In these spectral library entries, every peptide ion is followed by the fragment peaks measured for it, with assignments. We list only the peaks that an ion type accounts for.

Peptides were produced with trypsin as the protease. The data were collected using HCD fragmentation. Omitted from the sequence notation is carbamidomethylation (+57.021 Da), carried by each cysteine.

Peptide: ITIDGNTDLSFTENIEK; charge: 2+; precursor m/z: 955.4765
187.1445 → 100.0 "a2"
197.1292 → 36.2 "b2-H2O"
215.1393 → 77.1 "b2"
228.1340 → 10.0 "internal NI"
229.1192 → 13.5 "internal ID"
258.1463 → 19.3 "y2-H2O"
276.1572 → 20.2 "y2"
287.1006 → 13.6 "internal DGN"
310.2137 → 34.0 "b3-H2O"
339.1659 → 12.1 "internal ENI-H2O"
357.1762 → 10.8 "internal ENI"
388.1460 → 21.4 "internal DGNT"
389.2381 → 16.1 "y3"
503.2811 → 28.6 "y4"
632.3300 → 15.6 "y5"
733.3731 → 38.7 "y6"
880.4424 → 28.7 "y7"
967.4794 → 89.1 "y8"
1080.5542 → 37.9 "y9"
1195.5841 → 33.3 "y10"
1296.6147 → 49.7 "y11"
1467.7075 → 32.7 "y13"
1565.6776 → 17.8 "y14-NH3"
1582.7249 → 62.5 "y14"
1695.8121 → 13.2 "y15"
1696.8171 → 17.5 "y15 13C"
Match confidence: 0.99

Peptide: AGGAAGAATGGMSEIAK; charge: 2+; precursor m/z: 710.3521
147.1130 → 34.3 "y1"
186.0878 → 68.7 "b3"
218.1504 → 22.9 "y2"
229.1318 → 49.6 "a4"
257.1261 → 58.7 "b4"
456.2182 → 24.2 "b7"
701.3473 → 26.9 "precursor-H2O++"
792.3968 → 57.1 "y8"
893.4423 → 66.7 "y9"
964.4794 → 91.0 "y10"
1092.5370 → 100.0 "y12"
Match confidence: 0.99

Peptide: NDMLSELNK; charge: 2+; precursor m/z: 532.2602
129.1021 → 70.2 "y1-H2O"
130.0866 → 25.0 "y1-NH3"
147.1132 → 48.8 "y1"
201.1236 → 12.7 "internal LS"
202.0825 → 45.4 "a2"
212.0668 → 10.2 "b2-H2O"
217.0801 → 9.8 "internal SE"
230.0776 → 100.0 "b2"
261.1561 → 54.2 "y2"
330.1668 → 21.5 "internal LSE"
344.0910 → 17.7 "b3-NH3"
361.1201 → 49.0 "b3"
374.2400 → 31.3 "y3"
503.2883 → 13.6 "y4"
590.3165 → 90.9 "y5"
703.3983 → 83.8 "y6"
834.4376 → 44.4 "y7"
Match confidence: 0.99